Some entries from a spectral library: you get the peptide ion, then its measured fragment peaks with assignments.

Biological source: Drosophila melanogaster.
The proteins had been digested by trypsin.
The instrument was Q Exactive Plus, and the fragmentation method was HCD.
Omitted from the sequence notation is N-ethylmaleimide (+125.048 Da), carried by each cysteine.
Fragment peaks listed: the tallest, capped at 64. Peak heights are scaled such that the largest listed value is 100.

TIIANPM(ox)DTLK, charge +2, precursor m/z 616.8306
- 86.097  50% [immonium L/I]
- 87.056  15% [immonium N]
- 88.040  3% [immonium D]
- 97.171  6%
- 101.071  8%
- 102.055  4%
- 114.092  17%
- 120.081  12%
- 129.102  15% [y1-H2O]
- 130.086  4% [y1-NH3]
- 132.077  21%
- 136.076  5%
- 141.102  8%
- 147.113  7% [y1]
- 157.134  7% [int. IA-CO]
- 175.119  9%
- 185.092  4%
- 185.129  11% [int. IA]
- 187.144  100% [a2]
- 201.124  5%
- 215.139  68% [b2]
- 226.082  13%
- 227.103  5%
- 233.165  8%
- 243.109  27%
- 252.134  7%
- 258.145  3%
- 270.145  11%
- 283.202  4%
- 299.172  6% [int. IAN]
- 328.223  12% [b3]
- 346.184  7%
- 356.193  6%
- 374.251  6%
- 399.260  4% [b4]
- 417.705  5% [y7(2+)]
- 459.267  3%
- 476.272  4% [y4]
- 489.278  4%
- 509.767  4% [y9(2+)]
- 588.805  29%
- 629.373  10%
- 636.347  12%
- 645.827  7%
- 656.362  11% [y6-CH4SO]
- 696.349  4%
- 699.403  3%
- 720.360  36% [y6]
- 728.440  5%
- 735.415  6%
- 746.873  7%
- 770.402  8% [y7-CH4SO]
- 803.415  6%
- 834.402  21% [y7]
- 836.462  5%
- 841.441  11% [y8-CH4SO]
- 872.429  4%
- 898.512  8%
- 905.439  37% [y8]
- 950.505  8%
- 954.526  16% [y9-CH4SO]
- 962.508  16%
- 1018.524  38% [y9]
- 1176.605  11%
ID confidence: secure, 99%

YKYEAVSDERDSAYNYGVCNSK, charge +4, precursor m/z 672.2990
- 201.069  3%
- 233.092  3%
- 234.145  7% [y2]
- 247.144  4%
- 250.119  8% [int. YN-CO]
- 265.119  4% [int. YE-CO]
- 278.114  9% [int. YN]
- 288.203  29%
- 292.166  15% [b2]
- 293.114  8% [int. YE]
- 331.163  3% [y3-NH3]
- 338.160  5% [y5(2+)]
- 343.107  6% [int. CN]
- 348.188  10% [y3]
- 364.150  5% [int. YEA]
- 396.157  3%
- 448.203  11% [y7(2+)]
- 455.230  8% [b3]
- 463.219  5% [int. YEAV]
- 558.235  3% [y4-H2O]
- 559.214  5% [y4-NH3]
- 576.245  67% [y4]
- 584.273  3% [b4]
- 619.308  4%
- 655.308  11% [b5]
- 662.814  7%
- 663.306  26%
- 675.314  28% [y5]
- 722.321  7% [b12(2+)]
- 732.335  100% [y6]
- 743.844  6%
- 744.346  8%
- 748.836  10% [b13-H2O(2+)]
- 751.405  3%
- 754.379  8% [b6]
- 757.842  57% [b13(2+)]
- 761.305  5%
- 825.376  11%
- 830.367  4% [b14-H2O(2+)]
- 836.351  4%
- 839.374  29% [b14(2+)]
- 860.377  3%
- 880.419  6%
- 885.481  5%
- 887.886  5% [b15-NH3(2+)]
- 895.399  27% [y7]
- 896.396  64% [b15(2+)]
- 924.369  4%
- 956.432  5% [b8]
- 958.390  6% [y16-NH3(2+)]
- 966.907  3% [y16(2+)]
- 992.413  5% [y8-NH3]
- 997.924  15% [b17-NH3(2+)]
- 1006.441  4% [b17(2+)]
- 1009.453  19%
- 1038.412  11%
- 1055.432  12%
- 1083.493  4%
- 1137.480  4%
- 1172.521  10%
- 1208.519  3%
- 1223.520  8%
- 1386.579  4%
- 1500.624  10%
ID confidence: secure, 99%

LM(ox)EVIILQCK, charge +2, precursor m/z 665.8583
- 97.168  10%
- 97.172  6%
- 101.071  12% [immonium Q]
- 102.055  11% [immonium E]
- 110.072  38%
- 120.081  22%
- 129.066  6%
- 129.102  42% [y1-H2O]
- 130.086  11% [y1-NH3]
- 136.076  37%
- 147.113  26% [y1]
- 157.134  7%
- 169.134  14%
- 173.129  7%
- 175.119  17%
- 180.102  100%
- 183.149  6%
- 185.129  7%
- 197.129  31% [b2-CH4SO]
- 201.124  9%
- 226.155  11%
- 227.176  6%
- 234.124  9%
- 235.144  7%
- 242.150  6%
- 244.101  11%
- 244.166  66%
- 247.156  9%
- 261.127  68% [b2]
- 277.085  14%
- 326.171  9% [b3-CH4SO]
- 342.202  7% [int. EVI]
- 375.170  34% [y2]
- 376.153  15% [int. M(ox)EV]
- 390.170  36% [b3]
- 425.240  6% [b4-CH4SO]
- 461.243  11% [a4]
- 465.247  8%
- 485.217  12% [y3-H2O]
- 486.201  13% [y3-NH3]
- 489.237  24% [b4]
- 503.226  17% [y3]
- 577.320  8% [y9-CH4SO(2+)]
- 602.321  11% [b5]
- 607.343  9%
- 607.845  10%
- 609.318  10% [y9(2+)]
- 616.313  37% [y4]
- 633.861  17% [p-CH4SO(2+)]
- 659.372  8%
- 711.364  12%
- 718.375  6%
- 718.876  7%
- 729.396  38% [y5]
- 772.456  7%
- 774.381  6%
- 842.480  56% [y6]
- 873.464  7%
- 874.953  24%
- 941.551  24% [y7]
- 1057.591  9%
- 1069.530  6%
- 1070.593  68% [y8]
- 1284.661  13%
ID confidence: secure, 99%